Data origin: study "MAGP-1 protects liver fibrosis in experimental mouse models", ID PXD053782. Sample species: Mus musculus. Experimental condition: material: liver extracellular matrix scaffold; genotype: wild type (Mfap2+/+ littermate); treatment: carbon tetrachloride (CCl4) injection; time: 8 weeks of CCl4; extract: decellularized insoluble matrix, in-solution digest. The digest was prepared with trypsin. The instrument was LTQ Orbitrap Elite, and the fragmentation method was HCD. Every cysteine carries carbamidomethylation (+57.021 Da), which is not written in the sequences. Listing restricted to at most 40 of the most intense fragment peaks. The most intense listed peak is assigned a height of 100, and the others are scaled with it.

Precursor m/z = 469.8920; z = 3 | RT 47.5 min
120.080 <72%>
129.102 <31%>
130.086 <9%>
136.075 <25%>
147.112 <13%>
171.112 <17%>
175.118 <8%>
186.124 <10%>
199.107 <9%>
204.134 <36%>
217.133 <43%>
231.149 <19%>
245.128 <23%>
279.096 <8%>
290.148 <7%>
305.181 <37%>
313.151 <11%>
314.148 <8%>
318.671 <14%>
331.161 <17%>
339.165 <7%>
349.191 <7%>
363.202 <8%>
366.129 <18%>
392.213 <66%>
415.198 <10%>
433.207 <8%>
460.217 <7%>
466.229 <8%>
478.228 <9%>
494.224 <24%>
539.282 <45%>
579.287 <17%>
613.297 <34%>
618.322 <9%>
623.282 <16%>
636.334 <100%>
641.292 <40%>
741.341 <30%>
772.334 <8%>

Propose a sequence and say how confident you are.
{"KSDYFMPFSTGK": 0.99}

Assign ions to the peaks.
- imm(F), 120.080
- y1-18, 129.102
- y1-17, 130.086
- imm(Y), 136.075
- y1, 147.112
- y2-18, 186.124
- b2-17, 199.107
- y2, 204.134
- PF-28 internal, 217.133
- PF internal, 245.128
- DY internal, 279.096
- y3, 305.181
- b3-18, 313.151
- y6(2+), 318.671
- b3, 331.161
- SDY internal, 366.129
- y4, 392.213
- PFST internal, 433.207
- a4, 466.229
- b4, 494.224
- y5, 539.282
- a5, 613.297
- y6-18, 618.322
- b5-18, 623.282
- y6, 636.334
- b5, 641.292
- b6, 772.334